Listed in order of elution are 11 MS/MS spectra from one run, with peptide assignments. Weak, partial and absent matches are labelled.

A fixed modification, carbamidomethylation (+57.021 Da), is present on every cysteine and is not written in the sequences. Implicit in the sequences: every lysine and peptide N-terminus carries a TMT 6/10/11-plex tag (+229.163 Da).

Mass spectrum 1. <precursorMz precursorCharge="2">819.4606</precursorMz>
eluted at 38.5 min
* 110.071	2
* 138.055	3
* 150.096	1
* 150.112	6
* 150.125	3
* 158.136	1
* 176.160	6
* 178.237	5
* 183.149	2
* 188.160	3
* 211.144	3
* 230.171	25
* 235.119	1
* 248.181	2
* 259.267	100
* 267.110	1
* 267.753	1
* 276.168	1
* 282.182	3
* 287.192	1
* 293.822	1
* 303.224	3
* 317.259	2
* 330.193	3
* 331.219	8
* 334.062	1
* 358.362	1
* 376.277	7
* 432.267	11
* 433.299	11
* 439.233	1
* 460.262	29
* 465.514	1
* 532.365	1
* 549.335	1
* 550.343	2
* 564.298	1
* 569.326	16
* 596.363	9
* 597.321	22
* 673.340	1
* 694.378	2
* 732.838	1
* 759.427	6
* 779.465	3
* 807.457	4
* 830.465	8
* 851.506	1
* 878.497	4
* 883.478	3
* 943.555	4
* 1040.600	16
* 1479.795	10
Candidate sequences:
- TEHPLAYYGK with an M+1 precursor (0.99)
Calculated monoisotopic mass: 1635.9026 Da
Explained intensity: 55%
Backbone bonds with an ion: 9 of 9
What each peak is:
b2+: 460.262
intact tag: 230.171
b3+: 597.321
y7+: 1040.600
a3+: 569.326
a2+: 432.267
y2+: 433.299
y3+: 596.363
y5+: 830.465
b1+: 331.219
y1+: 376.277
y4+: 759.427
y6+: 943.555
b6+: 878.497
b5+: 807.457
int(PLA): 282.182
a5+: 779.465
a1+: 303.224
int(PL): 211.144
H immonium: 110.071
b4+: 694.378
int(PL-CO): 183.149
int(EH): 267.110
int(HP): 235.119

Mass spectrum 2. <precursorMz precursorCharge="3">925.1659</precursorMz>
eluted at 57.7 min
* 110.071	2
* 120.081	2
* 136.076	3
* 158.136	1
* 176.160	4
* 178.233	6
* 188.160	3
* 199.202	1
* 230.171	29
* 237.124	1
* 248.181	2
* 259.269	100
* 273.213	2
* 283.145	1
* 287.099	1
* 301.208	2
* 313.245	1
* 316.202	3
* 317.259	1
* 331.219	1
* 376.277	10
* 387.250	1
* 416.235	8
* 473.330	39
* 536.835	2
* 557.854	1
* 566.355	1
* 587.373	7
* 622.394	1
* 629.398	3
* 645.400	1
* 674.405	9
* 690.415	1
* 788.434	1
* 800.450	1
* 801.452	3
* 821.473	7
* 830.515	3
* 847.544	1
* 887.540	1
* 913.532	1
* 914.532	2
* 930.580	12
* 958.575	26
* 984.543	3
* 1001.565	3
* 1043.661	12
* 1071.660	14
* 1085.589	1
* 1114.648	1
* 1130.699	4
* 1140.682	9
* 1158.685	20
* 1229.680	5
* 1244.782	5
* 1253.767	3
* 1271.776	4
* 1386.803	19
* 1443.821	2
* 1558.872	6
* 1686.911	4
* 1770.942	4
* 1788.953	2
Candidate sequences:
- ADKGQISIN(+0.98)GNETYFSNPK with an M+2 precursor (0.90)
Calculated monoisotopic mass: 2770.4746 Da
Explained intensity: 60%
Backbone bonds with an ion: 17 of 18
What each peak is:
y2+: 473.330
intact tag: 230.171
b5+: 958.575
b7+: 1158.685
b9+: 1386.803
b6+: 1071.660
a6+: 1043.661
a5+: 930.580
y1+: 376.277
b7-H2O+: 1140.682
y4+: 674.405
b2+: 416.235
y5+: 821.473
y3+: 587.373
a7+: 1130.699
b12+: 1686.911
b13-NH3+: 1770.942
b8+: 1271.776
y6+: 984.543
Y immonium: 136.076
b8-H2O+: 1253.767
b4+: 830.515
a1+: 273.213
b1+: 301.208
F immonium: 120.081
b10+: 1443.821
int(N(+0.98)GN): 287.099
y7+: 1085.589
b3++: 387.250

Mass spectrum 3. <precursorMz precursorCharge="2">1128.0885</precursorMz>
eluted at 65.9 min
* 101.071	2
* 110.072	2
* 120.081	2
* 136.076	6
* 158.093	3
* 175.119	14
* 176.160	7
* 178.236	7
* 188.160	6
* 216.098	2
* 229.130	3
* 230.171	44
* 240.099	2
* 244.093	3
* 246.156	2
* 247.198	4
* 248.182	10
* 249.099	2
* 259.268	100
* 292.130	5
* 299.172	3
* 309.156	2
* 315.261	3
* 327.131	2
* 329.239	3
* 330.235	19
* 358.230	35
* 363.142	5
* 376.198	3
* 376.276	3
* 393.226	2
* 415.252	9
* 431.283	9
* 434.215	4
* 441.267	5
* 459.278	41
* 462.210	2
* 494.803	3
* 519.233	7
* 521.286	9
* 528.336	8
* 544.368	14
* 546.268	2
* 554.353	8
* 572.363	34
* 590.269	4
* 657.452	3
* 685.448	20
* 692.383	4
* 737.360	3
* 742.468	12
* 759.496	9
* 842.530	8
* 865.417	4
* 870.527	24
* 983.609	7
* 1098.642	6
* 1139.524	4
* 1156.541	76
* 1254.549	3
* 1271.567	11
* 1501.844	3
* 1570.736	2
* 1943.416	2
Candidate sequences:
- QTLLGQIN(+0.98)GAYQSEQFAR with an M+1 precursor (0.90)
Calculated monoisotopic mass: 2253.1593 Da
Explained intensity: 67%
Backbone bonds with an ion: 14 of 17
What each peak is:
y10+: 1156.541
intact tag: 230.171
b2+: 459.278
b1+: 358.230
b3+: 572.363
b6+: 870.527
b4+: 685.448
a1+: 330.235
a3+: 544.368
y1+: 175.119
b5+: 742.468
y11+: 1271.567
y4+: 521.286
a2+: 431.283
a6+: 842.530
b3-H2O+: 554.353
b7+: 983.609
Y immonium: 136.076
b8+: 1098.642
b2-H2O+: 441.267
int(YQ): 292.130
y10-NH3+: 1139.524
y7+: 865.417
y1-NH3+: 158.093
y6+: 737.360
y2-NH3+: 229.130
y11-NH3+: 1254.549
a4+: 657.452
y3-NH3+: 376.198
int(N(+0.98)GA): 244.093
int(LGQ): 299.172
y3+: 393.226
int(QS): 216.098
y2+: 246.156
Q immonium: 101.071
F immonium: 120.081

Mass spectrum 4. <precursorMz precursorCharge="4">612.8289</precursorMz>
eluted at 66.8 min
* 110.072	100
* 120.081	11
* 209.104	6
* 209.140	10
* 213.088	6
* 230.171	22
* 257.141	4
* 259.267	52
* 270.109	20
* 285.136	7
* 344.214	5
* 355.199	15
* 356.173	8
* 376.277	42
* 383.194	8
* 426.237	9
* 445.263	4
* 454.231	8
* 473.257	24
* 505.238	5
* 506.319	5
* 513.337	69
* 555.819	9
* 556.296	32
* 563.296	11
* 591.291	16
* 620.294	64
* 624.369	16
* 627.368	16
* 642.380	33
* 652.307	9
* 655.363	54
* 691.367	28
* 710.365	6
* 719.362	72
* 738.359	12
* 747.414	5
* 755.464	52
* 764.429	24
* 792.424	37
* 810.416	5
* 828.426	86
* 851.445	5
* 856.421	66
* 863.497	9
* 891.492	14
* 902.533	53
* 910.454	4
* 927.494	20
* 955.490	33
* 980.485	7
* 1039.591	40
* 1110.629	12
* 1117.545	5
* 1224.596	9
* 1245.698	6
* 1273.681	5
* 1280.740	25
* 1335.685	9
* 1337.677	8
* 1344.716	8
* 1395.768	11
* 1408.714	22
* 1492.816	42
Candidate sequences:
- NEM(+15.99)VHVPDGIAHFLEHK with an M+1 precursor (0.99)
Calculated monoisotopic mass: 2446.2833 Da
Explained intensity: 84%
Backbone bonds with an ion: 16 of 16
What each peak is:
H immonium: 110.072
a5+: 828.426
b4+: 719.362
y2+: 513.337
b5+: 856.421
b3+: 620.294
b4-CH4SO+: 655.363
y5+: 902.533
y4+: 755.464
y1+: 376.277
y11+: 1492.816
y6+: 1039.591
b5-CH4SO+: 792.424
y3+: 642.380
b6+: 955.490
b3-CH4SO+: 556.296
a4+: 691.367
y9+: 1280.740
b2+: 473.257
b11+: 1408.714
intact tag: 230.171
int(PDG): 270.109
a6+: 927.494
y3-H2O+: 624.369
int(PDGIAH): 591.291
b6-CH4SO+: 891.492
y7+: 1110.629
y10+: 1395.768
F immonium: 120.081
b9+: 1224.596
y7++: 555.819
int(AHF): 356.173
b10+: 1337.677
b11-CH4SO+: 1344.716
int(PDGIA): 454.231
int(PDGI): 383.194
int(HF): 285.136
int(AH): 209.104
int(PD): 213.088
b1+: 344.214
b10-CH4SO+: 1273.681
a2+: 445.263
int(HF-CO): 257.141

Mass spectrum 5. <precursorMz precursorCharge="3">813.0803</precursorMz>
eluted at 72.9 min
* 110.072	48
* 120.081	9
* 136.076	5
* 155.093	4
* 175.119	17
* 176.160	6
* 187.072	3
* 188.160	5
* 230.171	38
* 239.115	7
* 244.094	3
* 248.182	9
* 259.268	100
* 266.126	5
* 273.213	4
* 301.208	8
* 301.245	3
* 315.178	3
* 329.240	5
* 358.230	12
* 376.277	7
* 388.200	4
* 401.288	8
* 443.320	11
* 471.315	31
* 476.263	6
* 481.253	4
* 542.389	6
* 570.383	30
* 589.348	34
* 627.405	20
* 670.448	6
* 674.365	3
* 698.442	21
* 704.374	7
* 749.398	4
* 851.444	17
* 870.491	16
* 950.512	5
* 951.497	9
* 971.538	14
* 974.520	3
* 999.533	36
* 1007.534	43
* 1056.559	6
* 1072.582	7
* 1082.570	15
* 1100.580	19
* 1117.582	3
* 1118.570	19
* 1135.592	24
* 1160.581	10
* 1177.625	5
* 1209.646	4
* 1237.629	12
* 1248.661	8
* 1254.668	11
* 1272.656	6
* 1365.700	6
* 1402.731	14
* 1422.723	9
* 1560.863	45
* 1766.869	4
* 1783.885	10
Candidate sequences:
- AGLVGADGETHQGVFDIAFM(+15.99)R with an M+1 precursor (0.99)
Calculated monoisotopic mass: 2435.2106 Da
Explained intensity: 62%
Backbone bonds with an ion: 13 of 20
What each peak is:
H immonium: 110.072
y9-CH4SO+: 1007.534
intact tag: 230.171
b9+: 999.533
y5-CH4SO+: 589.348
b3+: 471.315
b4+: 570.383
y10-CH4SO+: 1135.592
b6+: 698.442
b5+: 627.405
b10+: 1100.580
y7-CH4SO+: 851.444
y1+: 175.119
b8+: 870.491
b10-H2O+: 1082.570
a9+: 971.538
b2+: 358.230
a3+: 443.320
b16+: 1783.885
F immonium: 120.081
b13+: 1422.723
b1+: 301.208
y6-CH4SO+: 704.374
a10+: 1072.582
y4-CH4SO+: 476.263
b12+: 1365.700
a4+: 542.389
y11-CH4SO+: 1272.656
a6+: 670.448
y8-CH4SO+: 950.512
a1+: 273.213
b16-NH3+: 1766.869
int(GAD): 244.094

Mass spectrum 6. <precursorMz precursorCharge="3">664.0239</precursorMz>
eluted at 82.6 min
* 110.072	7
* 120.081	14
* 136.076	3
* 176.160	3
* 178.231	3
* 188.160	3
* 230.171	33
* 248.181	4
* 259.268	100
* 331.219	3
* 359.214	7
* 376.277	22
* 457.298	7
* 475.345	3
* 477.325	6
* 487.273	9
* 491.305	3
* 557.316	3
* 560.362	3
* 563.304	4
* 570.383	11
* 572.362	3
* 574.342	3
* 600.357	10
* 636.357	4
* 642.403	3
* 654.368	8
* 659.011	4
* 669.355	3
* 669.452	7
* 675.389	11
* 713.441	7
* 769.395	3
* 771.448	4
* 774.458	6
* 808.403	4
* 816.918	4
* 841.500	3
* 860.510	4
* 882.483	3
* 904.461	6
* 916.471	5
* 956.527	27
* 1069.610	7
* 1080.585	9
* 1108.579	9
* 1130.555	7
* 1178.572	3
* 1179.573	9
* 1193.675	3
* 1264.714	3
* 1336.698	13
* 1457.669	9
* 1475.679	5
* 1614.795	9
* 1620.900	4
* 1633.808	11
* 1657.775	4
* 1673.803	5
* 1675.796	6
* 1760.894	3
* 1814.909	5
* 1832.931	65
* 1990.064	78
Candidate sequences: not identified

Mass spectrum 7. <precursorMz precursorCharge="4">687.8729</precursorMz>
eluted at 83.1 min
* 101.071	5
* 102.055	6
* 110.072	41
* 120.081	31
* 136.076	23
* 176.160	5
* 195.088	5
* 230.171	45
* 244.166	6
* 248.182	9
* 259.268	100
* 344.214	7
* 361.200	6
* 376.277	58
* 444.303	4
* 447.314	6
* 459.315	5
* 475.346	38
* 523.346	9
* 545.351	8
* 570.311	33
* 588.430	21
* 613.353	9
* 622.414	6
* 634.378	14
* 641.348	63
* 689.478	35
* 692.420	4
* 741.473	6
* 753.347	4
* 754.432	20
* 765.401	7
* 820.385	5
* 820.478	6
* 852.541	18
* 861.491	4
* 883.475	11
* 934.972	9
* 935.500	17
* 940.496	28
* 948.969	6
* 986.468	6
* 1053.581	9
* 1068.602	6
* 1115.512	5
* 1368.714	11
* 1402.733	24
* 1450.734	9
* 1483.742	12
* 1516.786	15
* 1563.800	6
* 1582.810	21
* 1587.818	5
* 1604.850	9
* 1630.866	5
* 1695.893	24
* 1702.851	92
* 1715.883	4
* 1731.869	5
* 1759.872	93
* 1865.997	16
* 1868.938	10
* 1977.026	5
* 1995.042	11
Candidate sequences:
- GGPEAIEGILVDNADGHYTIVK + a sodium ion in place of a proton (+21.982 Da) (site open) (0.90)
What each peak is:
b16+: 1759.872
b15+: 1702.851
b5+: 641.348
y1+: 376.277
intact tag: 230.171
H immonium: 110.072
y2+: 475.346
y4+: 689.478
b4+: 570.311
b8+: 940.496
y13+: 1695.893
b12+: 1402.733
Y immonium: 136.076
y3+: 588.430
y12+: 1582.810
b6+: 754.432
y5+: 852.541
y15+: 1865.997
b13+: 1516.786
y11+: 1483.742
y16+: 1995.042
b7+: 883.475
b9+: 1053.581
a5+: 613.353
b2+: 344.214
b17++: 948.969
E immonium: 102.055
y16-H2O+: 1977.026
b14+: 1587.818
int(GH): 195.088
a16+: 1731.869

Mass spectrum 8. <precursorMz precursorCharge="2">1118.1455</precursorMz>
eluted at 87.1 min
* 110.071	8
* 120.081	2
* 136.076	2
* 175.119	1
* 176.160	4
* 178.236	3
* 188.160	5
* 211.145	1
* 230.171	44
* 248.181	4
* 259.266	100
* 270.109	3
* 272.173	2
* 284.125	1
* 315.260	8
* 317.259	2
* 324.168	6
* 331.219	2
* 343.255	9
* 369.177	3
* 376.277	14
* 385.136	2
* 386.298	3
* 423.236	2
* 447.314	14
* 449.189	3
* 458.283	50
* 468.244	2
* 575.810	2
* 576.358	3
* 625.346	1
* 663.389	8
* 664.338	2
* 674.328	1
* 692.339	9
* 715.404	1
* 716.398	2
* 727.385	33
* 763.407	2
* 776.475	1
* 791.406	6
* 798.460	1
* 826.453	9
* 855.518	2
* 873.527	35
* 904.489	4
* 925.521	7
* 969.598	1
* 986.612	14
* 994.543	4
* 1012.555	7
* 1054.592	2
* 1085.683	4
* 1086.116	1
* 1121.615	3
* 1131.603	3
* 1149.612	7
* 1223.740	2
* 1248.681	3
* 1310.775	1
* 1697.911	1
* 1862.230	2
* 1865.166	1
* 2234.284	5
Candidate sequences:
- IDPGDVVSHVLPLSEAK with an M+1 precursor (0.99)
Calculated monoisotopic mass: 2233.2724 Da
Explained intensity: 64%
Backbone bonds with an ion: 14 of 16
What each peak is:
b2+: 458.283
intact tag: 230.171
y6+: 873.527
b5+: 727.385
y1+: 376.277
y7+: 986.612
y2+: 447.314
b1+: 343.255
b6+: 826.453
y4+: 663.389
a1+: 315.260
H immonium: 110.071
b9+: 1149.612
b7+: 925.521
b8+: 1012.555
int(VSH): 324.168
precursor+: 2234.284
y8+: 1085.683
b8-H2O+: 994.543
b10+: 1248.681
int(DPG): 270.109
b9-H2O+: 1131.603
int(PGDV): 369.177
a9+: 1121.615
y3+: 576.358
y6-H2O+: 855.518
int(PGDVV): 468.244
int(VVSH): 423.236
int(DPGD): 385.136
a6+: 798.460
int(LP): 211.145
y5+: 776.475

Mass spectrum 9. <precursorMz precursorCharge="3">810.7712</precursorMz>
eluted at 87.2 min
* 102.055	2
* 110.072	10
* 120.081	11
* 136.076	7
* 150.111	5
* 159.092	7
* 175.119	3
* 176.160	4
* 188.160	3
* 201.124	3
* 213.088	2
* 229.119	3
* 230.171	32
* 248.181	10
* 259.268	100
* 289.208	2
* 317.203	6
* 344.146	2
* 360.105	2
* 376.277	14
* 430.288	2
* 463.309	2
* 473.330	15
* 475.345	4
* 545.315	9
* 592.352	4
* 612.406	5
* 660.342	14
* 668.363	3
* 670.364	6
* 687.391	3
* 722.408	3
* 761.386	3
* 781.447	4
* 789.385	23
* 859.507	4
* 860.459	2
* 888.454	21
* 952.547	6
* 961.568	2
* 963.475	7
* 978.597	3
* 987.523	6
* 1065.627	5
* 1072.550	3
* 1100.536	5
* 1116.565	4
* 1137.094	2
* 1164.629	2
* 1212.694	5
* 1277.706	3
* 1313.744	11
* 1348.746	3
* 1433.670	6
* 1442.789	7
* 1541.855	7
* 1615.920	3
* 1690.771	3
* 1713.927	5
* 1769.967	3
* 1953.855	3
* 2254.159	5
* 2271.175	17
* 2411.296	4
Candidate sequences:
- SIDDEVVETFSSYVRPK with an M+1 precursor (0.99)
Calculated monoisotopic mass: 2428.2892 Da
Explained intensity: 47%
Backbone bonds with an ion: 13 of 16
What each peak is:
intact tag: 230.171
b5+: 789.385
b6+: 888.454
y2+: 473.330
b4+: 660.342
y1+: 376.277
F immonium: 120.081
y9+: 1313.744
b3+: 545.315
y10+: 1442.789
Y immonium: 136.076
y11+: 1541.855
b1+: 317.203
b7+: 987.523
y7+: 1065.627
y8+: 1212.694
y3-NH3+: 612.406
b8+: 1116.565
y6+: 978.597
a5+: 761.386
y13+: 1769.967
E immonium: 102.055
int(IDD): 344.146
int(DDE): 360.105
a6+: 860.459
y6-NH3+: 961.568
a1+: 289.208
b2+: 430.288

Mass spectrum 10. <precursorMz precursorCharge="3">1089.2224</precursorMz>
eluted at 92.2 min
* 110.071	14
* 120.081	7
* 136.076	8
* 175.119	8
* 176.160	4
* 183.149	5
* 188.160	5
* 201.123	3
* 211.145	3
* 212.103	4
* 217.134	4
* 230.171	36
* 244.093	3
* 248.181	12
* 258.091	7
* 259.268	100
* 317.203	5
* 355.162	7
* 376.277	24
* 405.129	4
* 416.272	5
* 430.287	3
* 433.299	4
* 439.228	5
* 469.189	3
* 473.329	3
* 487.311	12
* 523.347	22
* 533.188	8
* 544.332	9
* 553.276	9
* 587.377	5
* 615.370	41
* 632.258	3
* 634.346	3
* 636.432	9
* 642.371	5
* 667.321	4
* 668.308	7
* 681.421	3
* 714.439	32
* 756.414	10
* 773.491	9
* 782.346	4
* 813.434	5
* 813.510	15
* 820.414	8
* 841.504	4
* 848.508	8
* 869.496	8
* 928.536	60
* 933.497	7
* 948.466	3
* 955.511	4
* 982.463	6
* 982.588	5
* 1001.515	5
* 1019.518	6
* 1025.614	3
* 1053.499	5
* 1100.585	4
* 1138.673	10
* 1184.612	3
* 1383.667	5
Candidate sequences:
- SVAGAVVDPLLPCM(+15.99)QVSELASLNN(+0.98)NTYR with an M+1 precursor (0.90)
Calculated monoisotopic mass: 3263.6369 Da
Explained intensity: 45%
Backbone bonds with an ion: 16 of 27
What each peak is:
b8+: 928.536
b5+: 615.370
intact tag: 230.171
b6+: 714.439
b7+: 813.510
b3+: 487.311
b10+: 1138.673
y4+: 553.276
b4+: 544.332
int(PCM(+15.99)Q): 533.188
y1+: 175.119
Y immonium: 136.076
y5+: 668.308
y8+: 982.463
b2+: 416.272
b1+: 317.203
y3+: 439.228
a5+: 587.377
y9+: 1053.499
y6+: 782.346
int(PCM(+15.99)): 405.129
int(PCM(+15.99)QV): 632.258

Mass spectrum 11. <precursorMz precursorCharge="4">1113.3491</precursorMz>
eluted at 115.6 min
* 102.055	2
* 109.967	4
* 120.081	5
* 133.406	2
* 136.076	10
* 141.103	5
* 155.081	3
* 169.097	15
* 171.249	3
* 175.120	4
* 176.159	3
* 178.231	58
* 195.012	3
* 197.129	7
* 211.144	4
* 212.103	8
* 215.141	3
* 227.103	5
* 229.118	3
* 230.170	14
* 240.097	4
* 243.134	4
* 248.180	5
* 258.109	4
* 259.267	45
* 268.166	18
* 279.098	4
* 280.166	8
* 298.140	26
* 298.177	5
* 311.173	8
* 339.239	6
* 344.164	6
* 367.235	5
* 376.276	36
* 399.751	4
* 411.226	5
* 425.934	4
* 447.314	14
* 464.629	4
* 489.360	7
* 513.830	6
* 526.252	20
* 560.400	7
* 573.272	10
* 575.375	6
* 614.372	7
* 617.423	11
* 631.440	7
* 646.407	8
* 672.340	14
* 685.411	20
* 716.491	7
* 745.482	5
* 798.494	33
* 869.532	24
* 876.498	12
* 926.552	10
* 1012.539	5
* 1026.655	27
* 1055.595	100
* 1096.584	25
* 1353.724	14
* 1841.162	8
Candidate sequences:
- IAAEAIAGEPAEIDYLGIPAVVFSEPELASVGYTEAQAK with an M+2 precursor (0.90)
Calculated monoisotopic mass: 4447.3456 Da
Explained intensity: 61%
Backbone bonds with an ion: 13 of 38
What each peak is:
b9+: 1055.595
y1+: 376.276
b6+: 798.494
int(EPA): 298.140
y8+: 1096.584
b7+: 869.532
b5+: 685.411
int(PAEID): 526.252
int(GIP): 268.166
int(PA): 169.097
intact tag: 230.170
y2+: 447.314
y11+: 1353.724
y6+: 876.498
b8+: 926.552
Y immonium: 136.076
y4+: 646.407
b4+: 614.372
y3+: 575.375
F immonium: 120.081
int(PAEI): 411.226
int(PA-CO): 141.103
int(EP): 227.103
int(PAVV): 367.235
int(AGE): 258.109
int(EI): 243.134
int(AGE-H2O): 240.097
int(DY): 279.098
int(IP): 211.144
int(ID): 229.118
int(EI-CO): 215.141
E immonium: 102.055

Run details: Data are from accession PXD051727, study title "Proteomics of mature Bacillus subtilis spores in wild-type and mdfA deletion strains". The analysed material came from Bacillus subtilis PY79. The sample: strain: PY79; material: mature spores; extract: high pH reversed-phase peptide fraction; fraction: 4. Peptides were produced with trypsin as the protease. Instrument | Orbitrap Fusion.